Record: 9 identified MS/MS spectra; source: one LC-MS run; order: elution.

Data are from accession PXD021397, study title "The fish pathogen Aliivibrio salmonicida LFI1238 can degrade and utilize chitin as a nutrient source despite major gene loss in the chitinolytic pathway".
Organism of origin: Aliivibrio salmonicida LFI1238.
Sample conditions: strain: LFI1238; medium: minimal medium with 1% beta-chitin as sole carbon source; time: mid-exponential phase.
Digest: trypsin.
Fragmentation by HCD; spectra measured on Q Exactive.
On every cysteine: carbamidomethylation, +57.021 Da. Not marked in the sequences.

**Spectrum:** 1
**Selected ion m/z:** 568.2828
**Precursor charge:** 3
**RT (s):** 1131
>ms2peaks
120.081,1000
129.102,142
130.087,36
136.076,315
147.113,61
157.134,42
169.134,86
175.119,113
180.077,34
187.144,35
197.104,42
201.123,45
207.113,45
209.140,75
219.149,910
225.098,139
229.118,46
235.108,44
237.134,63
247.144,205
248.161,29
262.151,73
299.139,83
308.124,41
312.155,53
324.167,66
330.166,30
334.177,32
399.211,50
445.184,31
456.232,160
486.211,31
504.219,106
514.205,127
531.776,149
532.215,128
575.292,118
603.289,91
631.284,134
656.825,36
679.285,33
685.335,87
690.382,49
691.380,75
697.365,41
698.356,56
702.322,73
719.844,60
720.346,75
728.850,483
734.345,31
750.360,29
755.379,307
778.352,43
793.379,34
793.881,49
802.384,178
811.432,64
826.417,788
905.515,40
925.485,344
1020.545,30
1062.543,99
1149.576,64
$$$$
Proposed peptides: {"VFSGYSHVAGELGHSR": 0.99}
Mods: none; Calculated monoisotopic mass: 1701.8223 Da; Mass error: +2.5 ppm
Peak identities:
- 120.08: imm F
- 219.15: a2
- 826.42: y8
- 728.85: y14^2
- 925.49: y9
- 136.08: imm Y
- 755.38: y7
- 247.14: b2
- 802.38: y15^2
- 456.23: y4
- 531.78: y10^2
- 225.10: SH internal
- 575.29: y11^2
- 175.12: y1
- 1062.54: y10
- 685.34: y13^2
- 720.35: y14-H2O^2+i
- 209.14: HV-CO internal
- 262.15: y2
- 324.17: SHV internal
- 1149.58: y11
- 237.13: HV internal
- 719.84: y14-H2O^2
- 698.36: y6
- 399.21: y3
- 793.88: y15-H2O^2+i
- 207.11: FS-CO internal
- 235.11: FS internal
- 778.35: b7
- 197.10: SH-CO internal
- 308.12: SGY internal
- 656.83: y12^2
- 793.38: y15-H2O^2
- 334.18: b3
- 445.18: GYSH internal
- 750.36: a7

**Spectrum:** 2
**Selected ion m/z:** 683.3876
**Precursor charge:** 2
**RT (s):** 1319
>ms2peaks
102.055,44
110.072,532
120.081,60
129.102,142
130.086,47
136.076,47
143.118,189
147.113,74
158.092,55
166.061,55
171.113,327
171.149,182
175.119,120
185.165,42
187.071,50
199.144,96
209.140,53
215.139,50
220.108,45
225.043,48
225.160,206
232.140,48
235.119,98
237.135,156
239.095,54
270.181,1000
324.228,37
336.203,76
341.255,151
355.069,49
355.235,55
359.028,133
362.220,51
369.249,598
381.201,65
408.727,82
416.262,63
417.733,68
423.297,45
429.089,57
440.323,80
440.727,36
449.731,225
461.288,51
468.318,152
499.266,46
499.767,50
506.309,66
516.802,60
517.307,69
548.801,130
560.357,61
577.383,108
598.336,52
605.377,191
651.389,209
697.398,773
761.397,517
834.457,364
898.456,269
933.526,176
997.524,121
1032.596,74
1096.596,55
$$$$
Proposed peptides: {"GLVVVHPM(+15.99)TALGR": 0.99}
Mods: oxidation on M8; Calculated monoisotopic mass: 1364.7598 Da; Mass error: +0.6 ppm
Peak identities:
- 270.18: b3
- 697.40: y7-CH4SO
- 369.25: b4
- 110.07: imm H
- 761.40: y7
- 834.46: y8-CH4SO
- 171.11: b2
- 898.46: y8
- 449.73: y8^2
- 651.39: parent-CH4SO^2
- 605.38: b6
- 143.12: a2
- 171.15: VV-CO internal
- 933.53: y9-CH4SO
- 237.14: VH internal
- 468.32: b5
- 341.26: a4
- 548.80: y10^2
- 997.52: y9
- 175.12: y1
- 577.38: a6
- 235.12: HP internal
- 199.14: VV internal
- 440.32: a5
- 336.20: VVH internal
- 1032.60: y10-CH4SO
- 517.31: y5
- 417.73: y8-CH4SO^2
- 381.20: y7^2
- 416.26: y4
- 516.80: y10-CH4SO^2
- 1096.60: y10
- 158.09: y1-NH3
- 209.14: VH-CO internal
- 598.34: y11^2
- 499.77: y9^2+i
- 232.14: y2
- 499.27: y9^2
- 440.73: y8-H2O^2

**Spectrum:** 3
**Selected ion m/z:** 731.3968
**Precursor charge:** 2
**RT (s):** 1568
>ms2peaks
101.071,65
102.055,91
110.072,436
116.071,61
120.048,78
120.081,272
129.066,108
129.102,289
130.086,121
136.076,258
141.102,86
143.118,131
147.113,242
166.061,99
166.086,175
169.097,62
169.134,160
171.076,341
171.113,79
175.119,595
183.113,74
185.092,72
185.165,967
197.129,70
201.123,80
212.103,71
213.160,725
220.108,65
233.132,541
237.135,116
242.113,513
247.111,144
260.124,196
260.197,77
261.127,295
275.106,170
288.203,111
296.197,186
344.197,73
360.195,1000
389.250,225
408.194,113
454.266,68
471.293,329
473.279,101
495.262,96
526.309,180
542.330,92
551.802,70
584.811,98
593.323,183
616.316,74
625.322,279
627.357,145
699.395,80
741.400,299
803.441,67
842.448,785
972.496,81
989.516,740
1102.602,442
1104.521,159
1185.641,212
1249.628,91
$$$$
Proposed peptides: {"LVM(+15.99)LFTNTHTIR": 0.99}
Mods: oxidation on M3; Calculated monoisotopic mass: 1460.7810 Da; Mass error: -1.3 ppm
Peak identities:
- 360.20: b3
- 185.17: a2
- 842.45: y7
- 989.52: y8
- 213.16: b2
- 175.12: y1
- 233.13: M(+15.99)L-CO internal
- 1102.60: y9
- 110.07: imm H
- 741.40: y6
- 261.13: M(+15.99)L internal
- 625.32: y10^2
- 120.08: imm F
- 389.25: y3
- 1185.64: y10-CH4SO
- 296.20: b3-CH4SO
- 593.32: y10-CH4SO^2
- 526.31: y4
- 627.36: y5
- 247.11: VM(+15.99) internal
- 408.19: M(+15.99)LF internal
- 288.20: y2
- 473.28: b4
- 495.26: y8^2
- 1249.63: y10
- 972.50: y8-NH3
- 699.40: parent-CH4SO^2
- 616.32: y10-H2O^2
- 551.80: y9^2

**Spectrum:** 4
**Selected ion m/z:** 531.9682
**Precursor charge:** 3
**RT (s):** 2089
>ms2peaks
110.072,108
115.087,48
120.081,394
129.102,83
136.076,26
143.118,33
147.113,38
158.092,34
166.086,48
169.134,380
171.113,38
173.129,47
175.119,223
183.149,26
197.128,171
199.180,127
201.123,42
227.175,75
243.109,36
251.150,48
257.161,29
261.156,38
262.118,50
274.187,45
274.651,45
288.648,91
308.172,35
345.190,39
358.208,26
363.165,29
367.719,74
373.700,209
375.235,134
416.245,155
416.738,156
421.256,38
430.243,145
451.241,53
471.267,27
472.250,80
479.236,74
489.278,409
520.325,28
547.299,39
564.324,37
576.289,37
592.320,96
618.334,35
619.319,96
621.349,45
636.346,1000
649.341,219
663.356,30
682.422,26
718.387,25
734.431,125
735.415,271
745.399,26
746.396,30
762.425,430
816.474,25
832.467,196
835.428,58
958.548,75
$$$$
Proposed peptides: {"GGQVHLGLPVFNTVR": 0.99}
Mods: none; Calculated monoisotopic mass: 1592.8787 Da; Mass error: +2.5 ppm
Peak identities:
- 636.35: y5
- 762.43: b8
- 489.28: y4
- 120.08: imm F
- 169.13: PV-CO internal
- 735.42: y6
- 175.12: y1
- 649.34: b7
- 832.47: y7
- 197.13: PV internal
- 416.74: y7^2
- 430.24: b9^2
- 375.24: y3
- 734.43: a8
- 110.07: imm H
- 619.32: y5-NH3
- 592.32: b6
- 472.25: y4-NH3
- 958.55: b10
- 479.24: b5
- 451.24: a5
- 262.12: FN internal
- 251.15: HL internal
- 173.13: TV-CO internal
- 274.19: y2
- 621.35: a7
- 201.12: TV internal
- 171.11: LG internal
- 421.26: HLGL internal
- 564.32: a6
- 243.11: b3
- 308.17: HLG internal
- 618.33: y5-H2O
- 158.09: y1-NH3
- 143.12: LG-CO internal
- 363.17: FNT internal
- 257.16: y2-NH3
- 471.27: y4-H2O
- 358.21: y3-NH3
- 745.40: b8-NH3
- 718.39: y6-NH3

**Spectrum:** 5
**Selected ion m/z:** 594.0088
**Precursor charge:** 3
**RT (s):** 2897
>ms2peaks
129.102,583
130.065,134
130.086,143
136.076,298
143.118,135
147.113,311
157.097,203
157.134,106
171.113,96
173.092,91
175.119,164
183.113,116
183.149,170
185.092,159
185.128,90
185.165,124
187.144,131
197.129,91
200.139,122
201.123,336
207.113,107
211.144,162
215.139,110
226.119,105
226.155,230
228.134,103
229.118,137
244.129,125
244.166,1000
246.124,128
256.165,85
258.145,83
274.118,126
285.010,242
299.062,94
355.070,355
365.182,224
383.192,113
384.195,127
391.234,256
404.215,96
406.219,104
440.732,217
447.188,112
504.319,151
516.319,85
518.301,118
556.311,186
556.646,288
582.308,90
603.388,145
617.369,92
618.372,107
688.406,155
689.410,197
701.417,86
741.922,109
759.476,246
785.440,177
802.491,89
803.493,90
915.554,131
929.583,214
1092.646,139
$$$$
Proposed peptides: {"IPSFDKYGIGVVLFPK": 0.99}
Mods: none; Calculated monoisotopic mass: 1778.9971 Da; Mass error: +4.2 ppm
Peak identities:
- 244.17: y2
- 129.10: y1-H2O
- 147.11: y1
- 136.08: imm Y
- 556.65: y15^3+i
- 391.23: y3
- 759.48: y7
- 226.16: y2-H2O
- 929.58: y9
- 556.31: y15^3
- 785.44: y14^2
- 183.15: a2
- 211.14: b2
- 504.32: y4
- 603.39: y5
- 130.09: y1-NH3
- 1092.65: y10
- 447.19: PSFD internal
- 741.92: y13^2
- 228.13: GIG internal
- 256.17: GVV internal

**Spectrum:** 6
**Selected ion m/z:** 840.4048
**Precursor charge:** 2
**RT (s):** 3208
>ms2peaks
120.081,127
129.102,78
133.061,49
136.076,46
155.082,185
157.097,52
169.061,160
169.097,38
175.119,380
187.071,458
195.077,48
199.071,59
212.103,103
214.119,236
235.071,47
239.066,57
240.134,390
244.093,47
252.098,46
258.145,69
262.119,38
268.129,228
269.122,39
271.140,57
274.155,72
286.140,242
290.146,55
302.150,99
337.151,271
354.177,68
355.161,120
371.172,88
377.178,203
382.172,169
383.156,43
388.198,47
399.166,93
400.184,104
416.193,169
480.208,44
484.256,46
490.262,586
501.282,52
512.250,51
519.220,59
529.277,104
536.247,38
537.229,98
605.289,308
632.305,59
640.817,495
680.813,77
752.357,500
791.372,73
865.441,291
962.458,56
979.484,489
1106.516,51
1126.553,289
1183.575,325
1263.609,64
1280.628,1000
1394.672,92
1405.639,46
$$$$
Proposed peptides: {"EGVNPGFNLFDLSDR": 0.99}
Mods: none; Calculated monoisotopic mass: 1678.7951 Da; Mass error: -0.0 ppm
Peak identities:
- 1280.63: y11
- 490.26: y4
- 752.36: y6
- 640.82: y11^2
- 979.48: y8
- 187.07: b2
- 175.12: y1
- 1183.58: y10
- 605.29: y5
- 865.44: y7
- 1126.55: y9
- 286.14: b3
- 214.12: VN internal
- 268.13: b3-H2O
- 377.18: y3
- 155.08: PG internal
- 382.17: b4-H2O
- 416.19: NPGF internal
- 169.06: b2-H2O
- 120.08: imm F
- 529.28: PGFNL internal
- 400.18: b4
- 212.10: NP internal
- 302.15: PGF internal
- 537.23: b6-NH3
- 1394.67: y12
- 129.10: GV-CO internal
- 258.15: a3
- 1263.61: y11-NH3
- 632.31: y11-NH3^2
- 271.14: GVN internal
- 962.46: y8-NH3
- 290.15: y2
- 157.10: GV internal
- 480.21: b5-NH3
- 383.16: b4-NH3
- 269.12: NPG internal
- 262.12: FN internal
- 536.25: b6-H2O

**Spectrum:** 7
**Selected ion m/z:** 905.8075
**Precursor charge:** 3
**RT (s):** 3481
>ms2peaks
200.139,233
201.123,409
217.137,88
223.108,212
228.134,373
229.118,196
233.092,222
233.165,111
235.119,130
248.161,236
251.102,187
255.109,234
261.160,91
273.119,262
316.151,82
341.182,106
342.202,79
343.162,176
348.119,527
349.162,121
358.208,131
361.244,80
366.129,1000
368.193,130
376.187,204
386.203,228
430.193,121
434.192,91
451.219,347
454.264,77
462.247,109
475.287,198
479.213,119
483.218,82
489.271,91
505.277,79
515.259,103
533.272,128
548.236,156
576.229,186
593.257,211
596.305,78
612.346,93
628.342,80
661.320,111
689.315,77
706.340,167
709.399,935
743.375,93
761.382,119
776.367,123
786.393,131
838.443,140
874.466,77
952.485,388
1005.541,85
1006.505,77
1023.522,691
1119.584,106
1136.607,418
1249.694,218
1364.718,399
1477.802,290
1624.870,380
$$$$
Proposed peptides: {"YSDINIGGSAIFLDLLANEPHNITK": 0.99}
Mods: none; Calculated monoisotopic mass: 2714.3915 Da; Mass error: +3.4 ppm
Peak identities:
- 366.13: b3
- 709.40: y6
- 1023.52: y9
- 348.12: b3-H2O
- 1136.61: y10
- 201.12: DI-CO internal
- 1364.72: y12
- 952.49: y8
- 1624.87: y14
- 228.13: IN internal
- 451.22: a4
- 1477.80: y13
- 273.12: GGSA internal
- 248.16: y2
- 200.14: IN-CO internal
- 233.09: b2-H2O
- 1249.69: y11
- 223.11: a2
- 593.26: b5
- 376.19: FLD internal
- 475.29: y4
- 229.12: DI internal
- 251.10: b2
- 576.23: b5-NH3
- 343.16: DIN internal
- 706.34: b6
- 838.44: y7
- 235.12: PH internal
- 349.16: PHN internal
- 430.19: SDIN internal
- 479.21: b4
- 233.17: IF-CO internal
- 462.25: PHNI internal
- 1119.58: y10-NH3
- 612.35: y5
- 261.16: IF internal
- 489.27: IFLD internal
- 1005.54: y19^2
- 316.15: SDI internal
- 361.24: y3
- 342.20: LDL internal
- 689.32: b6-NH3

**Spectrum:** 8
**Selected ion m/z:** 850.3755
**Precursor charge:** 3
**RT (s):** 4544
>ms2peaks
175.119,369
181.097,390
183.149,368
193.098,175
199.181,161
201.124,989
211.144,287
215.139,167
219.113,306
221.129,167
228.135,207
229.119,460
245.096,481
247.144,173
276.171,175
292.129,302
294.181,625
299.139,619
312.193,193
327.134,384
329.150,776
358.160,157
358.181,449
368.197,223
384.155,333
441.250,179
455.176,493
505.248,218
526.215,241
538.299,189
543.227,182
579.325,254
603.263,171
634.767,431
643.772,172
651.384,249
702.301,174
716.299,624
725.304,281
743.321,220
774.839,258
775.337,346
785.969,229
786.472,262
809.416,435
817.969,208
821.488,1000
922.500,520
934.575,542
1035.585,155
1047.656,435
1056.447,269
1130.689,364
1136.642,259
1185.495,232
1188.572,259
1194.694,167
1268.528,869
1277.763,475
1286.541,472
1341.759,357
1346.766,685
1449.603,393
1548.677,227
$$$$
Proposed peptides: {"(-17.03)-QDLDAGTKDEETYVFAAGYYYF": 0.90}
Mods: cyclisation to pyroglutamate on the N-terminus; Calculated monoisotopic mass: 2548.0958 Da; Mass error: +3.5 ppm
Peak identities:
- 1268.53: b12-H2O
- 329.15: y2
- 716.30: b13-H2O^2
- 455.18: b4
- 1286.54: b12
- 634.77: b12-H2O^2
- 1449.60: b13
- 775.34: b14^2+i
- 384.16: GYY internal
- 292.13: AGY internal
- 725.30: b13^2
- 1056.45: b10
- 774.84: b14^2
- 526.22: b5
- 1185.50: b11
- 1548.68: b14
- 643.77: b12^2
Apparently also in the isolation window: M(+15.99)PLFM(+15.99)LLGLLSYLR, 2+, precursor 849.97. Ions: y1 175.12, b2 245.10, b3 358.18, b4 505.25, y4 538.30, y5 651.38, y7 821.49, y8 934.58, y9 1047.66, y10 1194.69, y11 1341.76

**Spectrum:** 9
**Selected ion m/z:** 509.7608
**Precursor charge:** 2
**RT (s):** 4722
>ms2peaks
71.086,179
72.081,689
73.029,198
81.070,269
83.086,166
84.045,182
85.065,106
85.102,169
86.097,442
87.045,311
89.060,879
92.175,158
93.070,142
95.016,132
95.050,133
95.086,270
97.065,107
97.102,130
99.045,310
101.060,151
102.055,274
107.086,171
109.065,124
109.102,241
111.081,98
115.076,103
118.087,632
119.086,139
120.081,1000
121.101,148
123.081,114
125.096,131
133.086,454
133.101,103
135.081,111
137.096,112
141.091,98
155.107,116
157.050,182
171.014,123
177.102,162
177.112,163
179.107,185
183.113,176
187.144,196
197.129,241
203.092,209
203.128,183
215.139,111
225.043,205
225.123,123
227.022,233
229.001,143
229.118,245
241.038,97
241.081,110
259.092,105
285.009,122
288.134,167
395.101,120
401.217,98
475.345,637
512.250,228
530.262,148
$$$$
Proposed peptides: {"(-17.03)-QLGFTIEEV": 0.85}
Mods: cyclisation to pyroglutamate on the N-terminus; Calculated monoisotopic mass: 1017.5019 Da; Mass error: +5.1 ppm
Peak identities:
- 120.08: imm F
- 72.08: imm V
- 118.09: y1
- 86.10: imm L/I
- 102.06: imm E
- 229.12: y2-H2O
- 197.13: a2
- 512.25: b5-H2O
- 84.05: a1
- 530.26: b5
- 225.12: b2